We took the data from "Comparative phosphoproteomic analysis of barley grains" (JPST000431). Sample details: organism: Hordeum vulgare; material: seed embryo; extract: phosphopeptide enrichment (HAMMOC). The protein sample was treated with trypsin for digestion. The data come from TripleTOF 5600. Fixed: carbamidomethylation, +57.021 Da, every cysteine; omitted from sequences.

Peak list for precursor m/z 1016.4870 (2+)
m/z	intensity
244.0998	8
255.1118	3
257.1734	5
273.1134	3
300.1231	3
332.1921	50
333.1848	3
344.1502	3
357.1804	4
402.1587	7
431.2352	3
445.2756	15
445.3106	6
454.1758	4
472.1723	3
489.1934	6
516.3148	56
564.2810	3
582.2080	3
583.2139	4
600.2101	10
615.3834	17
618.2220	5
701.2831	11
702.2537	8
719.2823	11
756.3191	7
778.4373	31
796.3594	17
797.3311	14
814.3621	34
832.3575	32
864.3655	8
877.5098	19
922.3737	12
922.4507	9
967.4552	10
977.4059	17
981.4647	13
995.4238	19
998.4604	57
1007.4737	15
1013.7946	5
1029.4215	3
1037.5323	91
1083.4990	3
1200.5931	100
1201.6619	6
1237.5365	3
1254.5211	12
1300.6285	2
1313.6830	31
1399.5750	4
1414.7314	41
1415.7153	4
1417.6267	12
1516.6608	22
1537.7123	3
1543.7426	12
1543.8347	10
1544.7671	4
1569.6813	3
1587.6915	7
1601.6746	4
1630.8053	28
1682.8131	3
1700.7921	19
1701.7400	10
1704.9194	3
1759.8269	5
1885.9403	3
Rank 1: GTNESETLYCVYVAIGQK
Conf.: near certain
PTMs: only the fixed ones | Calculated mass: 2030.9619 Da | Mass error: -1.2 ppm | Intensity explained: 71% | Neutral mass: 2030.959 Da | Order taken from the database: G1-N3, G16-K18
Fragment matches: 255.1118 [b3-H2O] | 273.1134 [b3] | 332.1921 [y3] | 402.1587 [b4] | 445.2756 [y4] | 472.1723 [b5-NH3] | 489.1934 [b5] | 516.3148 [y5] | 615.3834 [y6] | 618.2220 [b6] | 701.2831 [b7-H2O] | 702.2537 [b7-NH3] | 719.2823 [b7] | 778.4373 [y7] | 814.3621 [b8-H2O] | 832.3575 [b8] | 877.5098 [y8] | 977.4059 [b9-H2O] | 995.4238 [b9] | 1007.4737 [precursor-H2O++] | 1037.5323 [y9] | 1200.5931 [y10] | 1254.5211 [b11] | 1313.6830 [y11] | 1399.5750 [b12-H2O] | 1414.7314 [y12] | 1516.6608 [b13] | 1569.6813 [b14-H2O] | 1587.6915 [b14] | 1630.8053 [y14] | 1700.7921 [b15] | 1759.8269 [y15]